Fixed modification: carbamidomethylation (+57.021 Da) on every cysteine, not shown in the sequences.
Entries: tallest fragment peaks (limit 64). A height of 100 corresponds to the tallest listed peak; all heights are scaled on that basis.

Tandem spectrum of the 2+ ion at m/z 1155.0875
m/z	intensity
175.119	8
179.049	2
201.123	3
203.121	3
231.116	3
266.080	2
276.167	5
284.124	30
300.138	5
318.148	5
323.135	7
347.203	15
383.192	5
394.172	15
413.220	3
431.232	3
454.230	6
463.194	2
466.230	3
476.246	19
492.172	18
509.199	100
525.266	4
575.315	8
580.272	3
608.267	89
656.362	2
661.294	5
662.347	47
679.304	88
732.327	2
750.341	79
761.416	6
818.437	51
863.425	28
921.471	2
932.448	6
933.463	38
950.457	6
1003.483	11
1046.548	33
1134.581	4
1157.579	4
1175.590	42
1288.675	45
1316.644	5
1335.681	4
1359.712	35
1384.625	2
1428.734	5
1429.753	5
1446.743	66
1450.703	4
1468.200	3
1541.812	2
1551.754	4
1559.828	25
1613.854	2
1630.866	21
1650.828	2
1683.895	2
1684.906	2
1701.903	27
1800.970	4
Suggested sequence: (pyro)-QNPADVAALSALEIDGVSVEATR (99%)
Elemental formula: C98H161N27O37
Calculated monoisotopic mass: 2308.1547 Da
Source protein: Elongation factor Ts (tsf, Q0KA17)
Protein positions: 103-125
Organism: Cupriavidus necator
Measured neutral mass: 2308.160 Da
Fragment matches: y1 at 175.119, int LS at 201.123, y2 at 276.167, int PAD at 284.124, b3 at 323.135, y3 at 347.203, int PADV at 383.192, b4 at 394.172, int PADVA at 454.230, y4 at 476.246, b5-NH3 at 492.172, b5 at 509.199, int PADVAA at 525.266, y5 at 575.315, a6 at 580.272, b6 at 608.267, b7-H2O at 661.294, y6 at 662.347, b7 at 679.304, b8-H2O at 732.327, b8 at 750.341, y7 at 761.416, y8 at 818.437, b9 at 863.425, b10-H2O at 932.448, y9 at 933.463, b10 at 950.457, b11-H2O at 1003.483, y10 at 1046.548, b12 at 1134.581, y11-H2O at 1157.579, y11 at 1175.590, y12 at 1288.675, y13 at 1359.712, y14-H2O at 1428.734, y14 at 1446.743, y15-H2O at 1541.812, y15 at 1559.828, y16 at 1630.866, y17-H2O at 1683.895, y17-H2O iso1 at 1684.906, y17 at 1701.903, y18 at 1800.970

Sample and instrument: This one is from Cupriavidus necator H16. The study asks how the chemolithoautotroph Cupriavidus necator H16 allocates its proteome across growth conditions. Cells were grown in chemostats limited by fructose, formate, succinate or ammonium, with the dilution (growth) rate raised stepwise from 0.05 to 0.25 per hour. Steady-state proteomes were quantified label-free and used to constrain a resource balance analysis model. Sample details: strain: H16 (DSM 428); genome: GCA_000009285.2; material: whole cells; setting: chemostat steady state; medium: minimal medium, ammonium limitation (fructose carbon source); dilution rate: 0.25 per hour. Protease for the digest: trypsin. Instrument and fragmentation method: Q Exactive HF, HCD.